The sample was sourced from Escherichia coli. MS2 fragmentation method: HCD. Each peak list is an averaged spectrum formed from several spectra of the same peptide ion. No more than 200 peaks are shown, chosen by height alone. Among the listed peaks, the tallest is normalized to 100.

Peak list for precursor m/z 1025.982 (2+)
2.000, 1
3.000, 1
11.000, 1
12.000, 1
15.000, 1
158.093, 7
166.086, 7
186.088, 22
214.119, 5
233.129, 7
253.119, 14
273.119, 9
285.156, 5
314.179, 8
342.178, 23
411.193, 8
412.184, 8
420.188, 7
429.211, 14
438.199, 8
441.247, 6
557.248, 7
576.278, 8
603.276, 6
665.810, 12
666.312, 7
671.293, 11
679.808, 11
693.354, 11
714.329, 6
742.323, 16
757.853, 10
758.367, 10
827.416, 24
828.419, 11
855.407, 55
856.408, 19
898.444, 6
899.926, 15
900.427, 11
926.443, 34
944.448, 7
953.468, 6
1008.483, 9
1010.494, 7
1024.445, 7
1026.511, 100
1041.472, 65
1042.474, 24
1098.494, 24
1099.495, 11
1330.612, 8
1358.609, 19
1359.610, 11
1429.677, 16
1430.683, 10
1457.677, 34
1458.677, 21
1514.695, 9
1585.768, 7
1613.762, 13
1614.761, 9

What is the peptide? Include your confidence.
{"NGNRDNAIADGPYVGVNASF": "99%"}

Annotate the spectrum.
- 166.086: y(1)
- 253.119: y(2)
- 438.199: y(4)
- 693.354: y(7)
- 953.468: y(9)
- 1010.494: y(10)
- 557.248: b(5)
- 742.323: b(7)
- 855.407: b(8)
- 926.443: b(9)
- 1041.472: b(10)
- 1098.494: b(11)
- 1358.609: b(13)
- 679.808: b(13)++
- 1457.677: b(14)
- 1514.695: b(15)
- 757.853: b(15)++
- 1613.762: b(16)
- 899.926: b(18)++
- 420.188: y(4)-H2O
- 576.278: y(6)-H2O
- 714.329: a(7)
- 827.416: a(8)
- 898.444: a(9)
- 1330.612: a(13)
- 1429.677: a(14)
- 1585.768: a(16)
- 158.093: internal-NA-CO
- 186.088: internal-NA
- 214.119: internal-VN
- 273.119: internal-NAS
- 285.156: internal-VNA
- 342.178: internal-GVNA
- 758.367: b(15)++ isotope
- 828.419: a(8) isotope
- 856.408: b(8) isotope
- 900.427: b(18)++ isotope
- 1042.474: b(10) isotope
- 1099.495: b(11) isotope
- 1359.610: b(13) isotope
- 1430.683: a(14) isotope
- 1458.677: b(14) isotope
- 1614.761: b(16) isotope

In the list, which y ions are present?
y1, y2, y4, y7, y9 and y10.

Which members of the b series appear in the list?
b5, b7, b8, b9, b10, b11, b13, b14, b15, b16 and b18.

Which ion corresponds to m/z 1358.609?
m/z 1358.609 corresponds to b(13), i.e. the first 13 residues (NGNRDNAIADGPY), charge 1+.